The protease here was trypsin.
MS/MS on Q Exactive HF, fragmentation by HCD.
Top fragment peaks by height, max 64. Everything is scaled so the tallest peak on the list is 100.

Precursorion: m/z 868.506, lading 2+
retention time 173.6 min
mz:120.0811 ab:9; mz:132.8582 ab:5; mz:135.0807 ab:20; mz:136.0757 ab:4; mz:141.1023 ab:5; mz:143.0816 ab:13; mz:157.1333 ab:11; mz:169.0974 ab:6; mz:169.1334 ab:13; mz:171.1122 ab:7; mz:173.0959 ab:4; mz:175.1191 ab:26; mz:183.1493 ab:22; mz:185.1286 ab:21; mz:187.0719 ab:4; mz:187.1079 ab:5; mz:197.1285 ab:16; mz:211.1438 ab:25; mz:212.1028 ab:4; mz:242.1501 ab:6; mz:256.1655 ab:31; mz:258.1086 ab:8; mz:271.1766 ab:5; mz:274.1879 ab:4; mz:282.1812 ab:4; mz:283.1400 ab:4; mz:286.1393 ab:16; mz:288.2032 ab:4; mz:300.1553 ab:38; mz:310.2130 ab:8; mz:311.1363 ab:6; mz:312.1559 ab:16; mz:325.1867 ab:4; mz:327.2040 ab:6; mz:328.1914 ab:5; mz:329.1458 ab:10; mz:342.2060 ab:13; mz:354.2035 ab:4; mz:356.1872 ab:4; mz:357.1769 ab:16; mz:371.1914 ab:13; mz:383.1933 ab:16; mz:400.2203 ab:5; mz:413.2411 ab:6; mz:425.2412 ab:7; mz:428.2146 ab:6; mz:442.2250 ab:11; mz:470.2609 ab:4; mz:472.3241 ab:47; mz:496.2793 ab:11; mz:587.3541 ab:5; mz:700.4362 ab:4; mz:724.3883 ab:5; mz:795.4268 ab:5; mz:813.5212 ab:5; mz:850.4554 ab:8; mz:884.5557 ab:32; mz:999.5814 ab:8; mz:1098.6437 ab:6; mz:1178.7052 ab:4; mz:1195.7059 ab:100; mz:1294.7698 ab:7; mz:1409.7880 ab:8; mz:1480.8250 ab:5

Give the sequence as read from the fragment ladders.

Precursor (2+) at m/z 868.506: neutral mass 1734.997 Da.

y ions: C-terminus first, starting mass water plus a proton (19.018):
y1 175.1191: +156.1013 = R
y2 288.2032: +113.0841 = L/I
y4 472.3241: +184.1209 = maybe A + L/I; order not shown
y5 587.3541: +115.0300 = D
y6 700.4362: +113.0821 = L/I
y7 813.5212: +113.0850 = L/I
y8 884.5557: +71.0345 = A
y9 999.5814: +115.0257 = D
y10 1098.6437: +99.0623 = V
y11 1195.7059: +97.0622 = P
y12 1294.7698: +99.0639 = V
y13 1409.7880: +115.0182 = D
y14 1480.8250: +71.0370 = A
Intact peptide (MH+) less the final y ion: 255.18 = maybe R + V; order not shown

From a start of one proton (1.007), the b ions read from the N-terminal end:
b2 143.0816: +142.0743 = possibly A + A
b3 256.1655: +113.0839 = L/I
b4 327.2040: +71.0385 = A
b5 442.2250: +115.0210 = D

Result: <142.0743>LADVPVDALLD<184.1209>LR, incomplete where a mass is shown. Mass does not tell L from I, so L stands for either.

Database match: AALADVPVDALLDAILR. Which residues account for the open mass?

AA weighs 142.074, for the gap of 142.0743.
AI weighs 184.121, for the gap of 184.1209.
Calculated mass 1734.988 Da; observed 1734.997 Da.

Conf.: very high
Identified fragments: y11 at 1195.7059 | y4 at 472.3241 | int. LAD at 300.1553 | y8 at 884.5557 | b3 at 256.1655 | y1 at 175.1191 | int. AL at 185.1286 | int. DVP at 312.1559 | int. VP at 197.1285 | int. ADVP at 383.1933 | int. ADV at 286.1393 | int. VP-CO at 169.1334 | int. ALAD at 371.1914 | b2 at 143.0816 | int. AL-CO at 157.1333 | b5 at 442.2250 | int. PVDAL at 496.2793 | y9 at 999.5814 | y13 at 1409.7880 | y12 at 1294.7698 | y10 at 1098.6437 | b4 at 327.2040 | int. DALL at 413.2411 | y2-NH3 at 271.1766 | y5 at 587.3541 | y7 at 813.5212 | y14 at 1480.8250 | y2 at 288.2032 | int. AD at 187.0719 | y6 at 700.4362